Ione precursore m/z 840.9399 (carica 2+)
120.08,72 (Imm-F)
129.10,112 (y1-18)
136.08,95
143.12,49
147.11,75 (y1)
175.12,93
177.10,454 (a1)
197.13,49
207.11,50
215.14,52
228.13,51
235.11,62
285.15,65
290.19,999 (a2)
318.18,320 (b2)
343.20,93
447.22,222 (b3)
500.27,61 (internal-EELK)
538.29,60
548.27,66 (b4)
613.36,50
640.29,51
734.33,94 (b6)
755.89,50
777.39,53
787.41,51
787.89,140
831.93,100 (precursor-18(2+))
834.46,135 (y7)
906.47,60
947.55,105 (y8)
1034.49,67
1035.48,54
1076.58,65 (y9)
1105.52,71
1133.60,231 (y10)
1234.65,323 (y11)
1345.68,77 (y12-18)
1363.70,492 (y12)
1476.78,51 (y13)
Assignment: [+57.0215]-FLETGELSTEELKK
Estimated probability: 80%
Measured neutral mass: 1679.865 Da

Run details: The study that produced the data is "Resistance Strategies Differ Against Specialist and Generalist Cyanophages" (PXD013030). Sample conditions: organism: Synechococcus; treatment: cyanophage infection. Protein digestion was performed with trypsin. Instrument used: Q Exactive. Fragmentation used: HCD.